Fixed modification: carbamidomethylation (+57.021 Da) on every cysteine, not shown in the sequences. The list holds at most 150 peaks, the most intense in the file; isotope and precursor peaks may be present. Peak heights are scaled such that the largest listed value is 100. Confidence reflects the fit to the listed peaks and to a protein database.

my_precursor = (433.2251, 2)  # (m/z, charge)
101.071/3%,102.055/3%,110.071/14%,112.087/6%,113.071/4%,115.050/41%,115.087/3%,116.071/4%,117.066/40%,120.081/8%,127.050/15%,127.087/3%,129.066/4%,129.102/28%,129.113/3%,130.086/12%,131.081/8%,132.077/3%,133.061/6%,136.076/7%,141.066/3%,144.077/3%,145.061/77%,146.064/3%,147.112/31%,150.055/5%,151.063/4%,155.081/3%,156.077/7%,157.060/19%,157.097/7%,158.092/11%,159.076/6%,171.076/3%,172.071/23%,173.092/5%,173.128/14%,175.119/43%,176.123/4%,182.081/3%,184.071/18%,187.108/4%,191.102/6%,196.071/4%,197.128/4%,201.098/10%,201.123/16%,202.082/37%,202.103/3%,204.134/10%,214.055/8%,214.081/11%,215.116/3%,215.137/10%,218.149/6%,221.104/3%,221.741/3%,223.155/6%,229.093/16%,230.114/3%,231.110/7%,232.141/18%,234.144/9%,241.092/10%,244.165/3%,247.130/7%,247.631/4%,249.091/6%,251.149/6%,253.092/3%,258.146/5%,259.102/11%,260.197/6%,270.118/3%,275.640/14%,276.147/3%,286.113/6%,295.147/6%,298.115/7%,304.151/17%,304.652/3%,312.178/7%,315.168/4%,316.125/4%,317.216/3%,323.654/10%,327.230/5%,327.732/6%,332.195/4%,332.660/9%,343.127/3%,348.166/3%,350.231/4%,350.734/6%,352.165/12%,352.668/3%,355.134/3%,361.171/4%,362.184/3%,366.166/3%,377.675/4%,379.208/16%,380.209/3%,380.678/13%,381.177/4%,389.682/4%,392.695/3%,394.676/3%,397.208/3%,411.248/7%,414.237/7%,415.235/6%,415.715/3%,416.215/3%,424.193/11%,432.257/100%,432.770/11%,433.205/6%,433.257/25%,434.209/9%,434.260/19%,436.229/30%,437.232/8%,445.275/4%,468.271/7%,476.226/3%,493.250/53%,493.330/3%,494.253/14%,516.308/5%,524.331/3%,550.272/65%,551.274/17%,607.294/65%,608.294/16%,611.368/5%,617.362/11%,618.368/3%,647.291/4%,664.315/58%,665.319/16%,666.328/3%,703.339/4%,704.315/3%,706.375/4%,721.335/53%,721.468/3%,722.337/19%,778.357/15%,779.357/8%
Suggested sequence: TM[Oxidation]TALQGK - fairly confident
Elemental formula: C35H64N10O13S; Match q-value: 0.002; Order not fixed by the main ion series: T1-M2
Annotation:
147.112 → y1
204.134 → y2
332.195 → y3
445.275 → y4
516.308 → y5
617.362 → y6
249.091 → b2
129.102 → y1-H2O
130.086 → y1-NH3
187.108 → y2-NH3
315.168 → y3-NH3
101.071 → imm Q
618.368 → y6 M+1

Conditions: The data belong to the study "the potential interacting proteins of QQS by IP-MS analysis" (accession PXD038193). Organism: Arabidopsis thaliana. Sample details: material: anthers; time: flower stage 12-15; genotype: wild type; extract: anti-FLAG immunoprecipitation. Peptides were generated by digestion with trypsin. These are HCD spectra acquired on LTQ.